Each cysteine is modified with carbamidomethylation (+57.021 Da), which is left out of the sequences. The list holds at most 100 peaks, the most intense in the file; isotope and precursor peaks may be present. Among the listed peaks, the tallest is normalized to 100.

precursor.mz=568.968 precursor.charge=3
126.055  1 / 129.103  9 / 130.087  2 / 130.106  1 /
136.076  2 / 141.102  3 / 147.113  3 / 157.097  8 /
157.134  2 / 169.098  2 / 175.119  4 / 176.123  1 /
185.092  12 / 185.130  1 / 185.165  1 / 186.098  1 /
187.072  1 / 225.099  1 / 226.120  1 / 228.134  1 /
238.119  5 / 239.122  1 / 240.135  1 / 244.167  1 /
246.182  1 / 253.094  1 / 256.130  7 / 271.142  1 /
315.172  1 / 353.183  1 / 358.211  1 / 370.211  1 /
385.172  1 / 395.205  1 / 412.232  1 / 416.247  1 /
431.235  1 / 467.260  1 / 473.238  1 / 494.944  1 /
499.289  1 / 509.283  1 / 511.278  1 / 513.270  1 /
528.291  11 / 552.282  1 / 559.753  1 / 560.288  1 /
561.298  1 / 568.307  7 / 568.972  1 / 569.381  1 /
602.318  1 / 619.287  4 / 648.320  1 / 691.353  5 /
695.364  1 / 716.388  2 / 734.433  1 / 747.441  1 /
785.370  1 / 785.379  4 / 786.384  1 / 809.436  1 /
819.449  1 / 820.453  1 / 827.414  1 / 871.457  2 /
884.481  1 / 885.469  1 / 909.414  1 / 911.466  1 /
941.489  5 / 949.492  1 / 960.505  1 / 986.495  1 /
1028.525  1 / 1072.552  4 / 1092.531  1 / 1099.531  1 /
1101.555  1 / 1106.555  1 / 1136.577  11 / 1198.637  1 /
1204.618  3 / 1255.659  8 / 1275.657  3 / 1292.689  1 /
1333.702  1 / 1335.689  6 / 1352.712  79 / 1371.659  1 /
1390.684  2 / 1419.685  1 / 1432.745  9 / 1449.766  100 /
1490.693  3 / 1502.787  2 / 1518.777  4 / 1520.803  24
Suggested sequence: SPAPPGTRPPKPESMR
How sure: 0.90
Modified residues: none
Backbone bonds with an ion: 10 of 15
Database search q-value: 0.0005
From protein: Adenylyl cyclase-associated protein (SMACR_01847, A0A8S9A8E0)
Protein positions: 346-361
Species: Sordaria macrospora
Order not shown by the fragments: T7-R8, P10-K11, P12-M15
Explained peaks:
- y1, 175.12
- y5, 619.29
- y8, 941.49
- y10, 1198.64
- y11, 1255.66
- y12, 1352.71
- y13, 1449.77
- y14, 1520.80
- y15++, 809.44
- b2, 185.09
- b3, 256.13
- b4, 353.18
- b9++, 431.24
- y7-NH3, 827.41
- y12-NH3, 1335.69
- y13-NH3, 1432.75
- y13-H2O++, 716.39
- y14-H2O, 1502.79
- b3-H2O, 238.12
- a2, 157.10
- a3, 228.13
- p+++, 568.97
- internal PA-CO, 141.10
- internal PA, 169.10
- internal PGTR, 412.23
- internal PPGTR, 509.28
- y1 isotope, 176.12
- b2 isotope, 186.10
- b3-H2O isotope, 239.12

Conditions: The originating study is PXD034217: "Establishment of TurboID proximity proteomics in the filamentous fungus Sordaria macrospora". The sample was obtained from Sordaria macrospora. Mycelium ground in liquid nitrogen, lysed, SDS-denatured; biotinylated proteins enriched on Strep-Tactin Sepharose, short SDS-PAGE, in-gel trypsin digest, C18 StageTips; nanoLC C18 50 cm, Q Exactive HF, HCD, label-free quantification (MaxQuant). The sample: material: mycelium; medium: Sordaria Westergaard's medium with 50 nM biotin and 40 mg/L arginine; time: 4 days growth; treatment: biotin boost 10 µM, 30 min; extract: biotin affinity purification (Strep-Tactin). The proteins had been digested by trypsin. Data were collected on Q Exactive HF. These are deconvoluted peaks, so an ion of higher charge, the precursor included, can appear at its 1+ m/z.